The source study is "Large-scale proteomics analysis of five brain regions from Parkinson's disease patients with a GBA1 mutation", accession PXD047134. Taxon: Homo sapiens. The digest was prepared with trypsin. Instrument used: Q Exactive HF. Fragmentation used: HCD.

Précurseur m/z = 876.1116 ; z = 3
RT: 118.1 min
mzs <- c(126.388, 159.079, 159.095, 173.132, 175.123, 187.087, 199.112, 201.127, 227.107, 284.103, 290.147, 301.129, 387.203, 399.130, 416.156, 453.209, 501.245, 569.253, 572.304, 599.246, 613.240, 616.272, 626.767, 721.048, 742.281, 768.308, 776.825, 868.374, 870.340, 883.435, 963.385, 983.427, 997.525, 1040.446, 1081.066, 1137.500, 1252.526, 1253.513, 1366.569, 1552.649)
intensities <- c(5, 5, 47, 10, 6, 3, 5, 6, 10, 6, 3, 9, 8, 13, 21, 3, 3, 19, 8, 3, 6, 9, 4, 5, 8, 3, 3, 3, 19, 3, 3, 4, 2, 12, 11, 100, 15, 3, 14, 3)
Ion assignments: y5 at 572.304; y20(2+) at 1081.066; b6-H2O at 616.272
Putative peptide: [-17.0265]-QQPEPASELGHSLNENVLKPAQEK
Posterior probability: 0.60
Also possible: none found
Neutral mass: 2625.313 Da